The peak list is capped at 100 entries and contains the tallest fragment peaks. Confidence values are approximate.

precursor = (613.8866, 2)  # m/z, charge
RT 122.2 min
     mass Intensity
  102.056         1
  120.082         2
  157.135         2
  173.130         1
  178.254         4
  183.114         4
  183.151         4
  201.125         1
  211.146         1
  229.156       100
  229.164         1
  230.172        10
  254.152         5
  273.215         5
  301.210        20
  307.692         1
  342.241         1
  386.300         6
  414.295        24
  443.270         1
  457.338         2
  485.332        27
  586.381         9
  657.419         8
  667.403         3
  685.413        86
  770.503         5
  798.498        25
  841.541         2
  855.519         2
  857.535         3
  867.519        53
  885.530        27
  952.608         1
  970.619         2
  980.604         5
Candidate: (tmt)-AIAEAISLPL
Match confidence: confident, 99%
Molecular formula: C54[13C]4H100N11[15N]O16
Calculated mass: 1225.7485 Da
Precursor error: +8.3 ppm
Bonds covered: 7 of 9
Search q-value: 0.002
Protein match: 4-hydroxy-tetrahydrodipicolinate synthase (dapA, B8FQY8)
Location: 122-131
Precursor neutral mass: 1225.759 Da
Order not fixed by the main ion series: E4-A5, P9-L10
Ions assigned: 229.156 = y2 +PL, 342.241 = y3 +L, 301.210 = b1 +(tmt)-A, 414.295 = b2 +I, 485.332 = b3 +A, 685.413 = b5 +EA, 798.498 = b6 +I, 885.530 = b7 +S, 211.146 = y2-H2O, 667.403 = b5-H2O, 867.519 = b7-H2O, 980.604 = b8-H2O, 273.215 = a1, 386.300 = a2, 457.338 = a3, 657.419 = a5, 770.503 = a6, 857.535 = a7, 173.130 = internal IS-CO, 183.114 = internal IS-H2O, 201.125 = internal IS, 102.056 = imm(E), 230.172 = tag ion

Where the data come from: This one is from Desulfitobacterium hafniense DCB-2. The sample: strain: DCB-2; material: cells; extract: OFF-Gel peptide fraction; fraction: 01. Proteins were subjected to digestion with trypsin. Fragmentation: HCD; instrument: Orbitrap Fusion Lumos.